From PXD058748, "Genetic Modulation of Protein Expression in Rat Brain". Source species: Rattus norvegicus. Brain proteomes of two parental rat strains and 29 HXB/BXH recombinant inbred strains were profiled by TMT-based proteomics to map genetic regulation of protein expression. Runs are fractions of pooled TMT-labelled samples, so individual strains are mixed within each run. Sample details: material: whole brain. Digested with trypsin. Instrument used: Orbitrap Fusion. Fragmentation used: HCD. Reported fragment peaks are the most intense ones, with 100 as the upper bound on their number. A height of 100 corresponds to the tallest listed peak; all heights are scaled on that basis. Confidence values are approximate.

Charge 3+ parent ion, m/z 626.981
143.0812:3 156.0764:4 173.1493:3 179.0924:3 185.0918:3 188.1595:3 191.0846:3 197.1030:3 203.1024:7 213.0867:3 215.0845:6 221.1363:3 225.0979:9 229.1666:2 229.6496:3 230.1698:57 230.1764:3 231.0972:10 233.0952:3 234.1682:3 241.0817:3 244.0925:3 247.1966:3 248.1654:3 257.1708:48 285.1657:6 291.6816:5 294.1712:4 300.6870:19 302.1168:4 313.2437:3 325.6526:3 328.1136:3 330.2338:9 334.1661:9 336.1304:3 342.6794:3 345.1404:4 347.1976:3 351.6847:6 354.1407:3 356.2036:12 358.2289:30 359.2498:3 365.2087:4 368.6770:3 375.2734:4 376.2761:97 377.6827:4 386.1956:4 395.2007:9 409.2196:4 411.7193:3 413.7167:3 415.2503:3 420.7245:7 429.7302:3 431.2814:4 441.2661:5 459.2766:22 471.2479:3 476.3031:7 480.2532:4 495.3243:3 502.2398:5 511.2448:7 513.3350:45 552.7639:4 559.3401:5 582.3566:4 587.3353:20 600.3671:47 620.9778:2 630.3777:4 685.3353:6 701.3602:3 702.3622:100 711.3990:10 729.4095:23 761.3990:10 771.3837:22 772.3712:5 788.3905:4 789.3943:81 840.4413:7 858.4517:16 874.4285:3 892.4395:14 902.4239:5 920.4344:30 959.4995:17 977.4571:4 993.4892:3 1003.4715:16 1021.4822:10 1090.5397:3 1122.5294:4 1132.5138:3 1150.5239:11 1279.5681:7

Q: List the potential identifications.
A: [TMT6plex]-QTQDSMTEESHK[TMT6plex]
Est. probability: 99%

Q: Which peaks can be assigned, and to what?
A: 197.1030 (internal SH-CO); 203.1024 (internal TE-CO); 213.0867 (internal TE-H2O); 215.0845 (internal MT-H2O); 225.0979 (internal SH); 230.1698 (tag ion); 231.0972 (internal TE); 233.0952 (internal MT); 244.0925 (internal QD); 257.1708 (y2 2+); 291.6816 (y3-H2O 2+); 300.6870 (y3 2+); 330.2338 (a1); 336.1304 (internal ESH-H2O); 345.1404 (internal TQD); 354.1407 (internal ESH); 356.2036 (y4-H2O 2+); 358.2289 (b1); 359.2498 (y1-NH3); 365.2087 (y4 2+); 376.2761 (y1); 420.7245 (y5-H2O 2+); 429.7302 (y5 2+); 431.2814 (a2); 441.2661 (b2-H2O); 459.2766 (b2); 471.2479 (y6-H2O 2+); 480.2532 (y6 2+); 495.3243 (y2-H2O); 513.3350 (y2); 559.3401 (a3); 582.3566 (y3-H2O); 587.3353 (b3); 600.3671 (y3); 620.9778 (precursor-H2O 3+); 685.3353 (b4-NH3); 702.3622 (b4); 711.3990 (y4-H2O); 729.4095 (y4); 761.3990 (a5); 771.3837 (b5-H2O); 772.3712 (b5-NH3); 789.3943 (b5); 840.4413 (y5-H2O); 858.4517 (y5); 892.4395 (a6); 902.4239 (b6-H2O); 920.4344 (b6); 959.4995 (y6); 993.4892 (a7); 1003.4715 (b7-H2O); 1021.4822 (b7); 1090.5397 (y7); 1122.5294 (a8); 1132.5138 (b8-H2O); 1150.5239 (b8); 1279.5681 (b9)